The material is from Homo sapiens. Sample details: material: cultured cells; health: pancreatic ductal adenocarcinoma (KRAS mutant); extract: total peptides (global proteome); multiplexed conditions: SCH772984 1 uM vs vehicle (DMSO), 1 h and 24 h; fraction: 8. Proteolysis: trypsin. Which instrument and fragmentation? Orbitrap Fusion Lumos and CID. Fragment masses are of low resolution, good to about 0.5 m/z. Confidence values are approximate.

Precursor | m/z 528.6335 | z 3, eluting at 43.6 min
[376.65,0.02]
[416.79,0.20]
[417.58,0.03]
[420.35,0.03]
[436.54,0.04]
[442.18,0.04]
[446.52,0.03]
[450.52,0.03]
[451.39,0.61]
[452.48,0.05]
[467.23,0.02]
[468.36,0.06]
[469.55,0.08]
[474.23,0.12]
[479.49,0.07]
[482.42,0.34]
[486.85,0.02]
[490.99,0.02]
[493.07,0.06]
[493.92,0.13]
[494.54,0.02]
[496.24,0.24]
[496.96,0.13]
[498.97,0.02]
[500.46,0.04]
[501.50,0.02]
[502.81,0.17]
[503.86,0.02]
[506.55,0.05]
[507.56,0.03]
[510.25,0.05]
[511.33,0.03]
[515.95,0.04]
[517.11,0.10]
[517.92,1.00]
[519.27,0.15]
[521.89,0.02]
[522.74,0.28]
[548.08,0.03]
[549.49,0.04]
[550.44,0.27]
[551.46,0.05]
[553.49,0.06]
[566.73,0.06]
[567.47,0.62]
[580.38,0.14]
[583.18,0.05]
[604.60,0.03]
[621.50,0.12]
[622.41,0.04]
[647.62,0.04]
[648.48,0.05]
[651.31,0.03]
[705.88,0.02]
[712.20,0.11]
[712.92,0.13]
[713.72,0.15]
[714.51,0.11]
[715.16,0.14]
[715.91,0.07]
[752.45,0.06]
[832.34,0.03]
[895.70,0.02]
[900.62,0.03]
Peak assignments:
  416.79 b5 2+
  442.18 b1
  451.39 y1
  452.48 y1 isotope
  482.42 b6 2+
  517.92 b7 2+
  522.74 precursor-H2O 3+
  550.44 y2
  551.46 y2 isotope
  567.47 b8 2+
  621.50 y3
  622.41 y3 isotope
  752.45 y4
  832.34 b5
ID: [TMTpro]-HFGGEMAVK[TMTpro] (99%)
PTMs: a TMTpro tag on the N-terminus and a TMTpro tag on K9; Formula: C59[13C]14H116N14[15N]4O18S; Monoisotopic mass: 1582.8787 Da; Error: -0.0 ppm; Matched intensity: 54%; Bonds covered: 5 of 8; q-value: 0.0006; From protein: TATA-binding protein-associated factor 172 (BTAF1, O14981); Protein's organism: Homo sapiens; Neutral mass: 1582.879 Da; Residues the ladder does not order: F2-E5